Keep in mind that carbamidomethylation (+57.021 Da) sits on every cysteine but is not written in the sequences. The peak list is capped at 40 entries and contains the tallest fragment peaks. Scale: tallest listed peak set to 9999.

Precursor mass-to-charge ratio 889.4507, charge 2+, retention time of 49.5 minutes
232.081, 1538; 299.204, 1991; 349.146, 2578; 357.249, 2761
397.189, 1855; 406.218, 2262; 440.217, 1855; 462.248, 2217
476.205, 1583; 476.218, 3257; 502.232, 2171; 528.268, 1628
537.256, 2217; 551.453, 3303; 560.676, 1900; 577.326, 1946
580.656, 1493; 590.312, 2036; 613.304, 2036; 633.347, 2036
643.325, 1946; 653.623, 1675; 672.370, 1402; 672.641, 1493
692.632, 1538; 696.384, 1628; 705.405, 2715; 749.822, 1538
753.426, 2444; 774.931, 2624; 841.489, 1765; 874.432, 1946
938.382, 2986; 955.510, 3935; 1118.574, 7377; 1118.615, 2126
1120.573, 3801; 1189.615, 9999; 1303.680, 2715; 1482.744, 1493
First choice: GDGFVLAYDPDISAPIK (prob. 80%)
Neutral mass: 1776.887 Da
Peak labels:
1189.615  y11
1118.574  y10
955.510  y9
476.218  b5
357.249  y3
774.931  y14(2+)

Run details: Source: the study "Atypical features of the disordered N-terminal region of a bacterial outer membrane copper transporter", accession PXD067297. Sample from Caulobacter vibrioides NA1000. Sample conditions: strain: NA1000; medium: PYE. The protease used was trypsin. Tandem mass spectra were obtained on timsTOF Pro.